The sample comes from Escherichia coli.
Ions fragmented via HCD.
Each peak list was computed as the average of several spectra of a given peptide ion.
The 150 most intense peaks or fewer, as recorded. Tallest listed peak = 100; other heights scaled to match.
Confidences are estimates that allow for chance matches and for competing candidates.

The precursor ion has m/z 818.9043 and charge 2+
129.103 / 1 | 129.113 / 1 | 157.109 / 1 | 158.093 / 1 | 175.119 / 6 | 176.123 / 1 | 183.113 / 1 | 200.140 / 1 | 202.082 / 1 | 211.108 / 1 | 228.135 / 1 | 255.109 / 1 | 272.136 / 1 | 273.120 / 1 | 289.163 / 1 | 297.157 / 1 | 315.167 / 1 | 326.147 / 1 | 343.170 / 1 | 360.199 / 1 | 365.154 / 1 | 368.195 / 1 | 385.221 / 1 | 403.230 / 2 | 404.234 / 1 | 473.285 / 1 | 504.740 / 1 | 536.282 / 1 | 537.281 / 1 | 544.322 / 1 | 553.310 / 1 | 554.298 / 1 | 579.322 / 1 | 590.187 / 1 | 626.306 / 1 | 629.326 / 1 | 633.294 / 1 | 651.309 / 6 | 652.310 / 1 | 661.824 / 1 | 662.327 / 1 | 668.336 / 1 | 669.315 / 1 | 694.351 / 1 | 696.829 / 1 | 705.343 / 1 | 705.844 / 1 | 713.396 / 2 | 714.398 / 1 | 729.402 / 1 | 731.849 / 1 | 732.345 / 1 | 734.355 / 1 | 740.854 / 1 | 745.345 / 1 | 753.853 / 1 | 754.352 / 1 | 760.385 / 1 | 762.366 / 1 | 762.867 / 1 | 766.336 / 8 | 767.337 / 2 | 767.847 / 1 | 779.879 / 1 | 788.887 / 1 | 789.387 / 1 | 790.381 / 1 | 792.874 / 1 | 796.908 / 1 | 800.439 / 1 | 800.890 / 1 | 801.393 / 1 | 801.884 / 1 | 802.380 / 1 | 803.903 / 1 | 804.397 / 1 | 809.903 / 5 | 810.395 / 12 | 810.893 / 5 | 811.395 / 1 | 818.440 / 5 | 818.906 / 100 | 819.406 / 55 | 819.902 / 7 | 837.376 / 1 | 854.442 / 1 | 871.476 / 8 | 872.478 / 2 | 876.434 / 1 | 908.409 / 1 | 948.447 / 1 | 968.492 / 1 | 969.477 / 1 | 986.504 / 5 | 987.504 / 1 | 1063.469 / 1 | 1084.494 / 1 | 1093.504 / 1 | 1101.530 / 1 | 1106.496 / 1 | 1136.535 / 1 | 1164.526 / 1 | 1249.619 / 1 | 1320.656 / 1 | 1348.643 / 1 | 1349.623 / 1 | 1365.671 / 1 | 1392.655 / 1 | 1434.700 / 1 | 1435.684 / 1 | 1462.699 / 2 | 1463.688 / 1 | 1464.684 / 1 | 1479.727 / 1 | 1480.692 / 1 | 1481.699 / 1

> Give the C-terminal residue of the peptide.
It is arginine (R).

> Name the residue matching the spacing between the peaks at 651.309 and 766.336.
Peak-to-peak difference 115.027; matches aspartate (D), residue mass 115.027.

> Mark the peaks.
ion	m/z
y1	175.119
y2	289.163
y3	360.199
y4	473.285
y5	544.322
y7	729.402
y8	800.439
y9	871.476
y10	986.504
y12(2+)	626.306
y13(2+)	661.824
y14(2+)	705.343
y15(2+)	762.366
b2	228.135
b3	315.167
b6	651.309
b7	766.336
b8	837.376
b9	908.409
b12	1164.526
b14	1348.643
b15	1462.699
b15(2+)	731.849
y1-H2O	157.109
y1-NH3	158.093
y2-NH3	272.136
y3-NH3	343.170
y9-NH3	854.442
y10-H2O	968.492
y10-NH3	969.477
y11-NH3	1106.496
y14-NH3	1392.655
y14-NH3(2+)	696.829
y15-NH3(2+)	753.853
b2-NH3	211.108
b3-H2O	297.157
b4-H2O	368.195
b6-H2O	633.294
a2	200.140
a12	1136.535
a14	1320.656
a15	1434.700
precursor-H2O(2+)	809.903
precursor-NH3(2+)	810.395
precursor(2+)	818.906
NS internal	202.082
NSA-H2O internal	255.109
NSA internal	273.120
R immonium	129.113
y1 iso1	176.123
b6 iso1	652.310
y13(2+) iso1	662.327
y14(2+) iso1	705.844
b15(2+) iso1	732.345
y15-NH3(2+) iso1	754.352
y15(2+) iso1	762.867
b7 iso1	767.337
precursor-NH3(2+) iso1	810.893
precursor-NH3(2+) iso2	811.395
precursor(2+) iso1	819.406
precursor(2+) iso2	819.902
y9 iso1	872.478
y10 iso1	987.504
a15 iso1	1435.684
b15 iso1	1463.688
b15 iso2	1464.684

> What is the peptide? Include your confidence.
INSAKDDAAGQAIANR + a sodium ion in place of a proton (+21.982 Da) (site open), 99%

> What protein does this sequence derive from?
Flagellin (fliC, P04949), residues 38 to 53.

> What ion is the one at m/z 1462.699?
m/z 1462.699 is labelled b15, which refers to the first 15 residues (INSAKDDAAGQAIAN), charge 1+.

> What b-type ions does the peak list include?
b2, b3, b6, b7, b8, b9, b12, b14 and b15.

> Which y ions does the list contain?
y1, y2, y3, y4, y5, y7, y8, y9, y10, y12, y13, y14 and y15.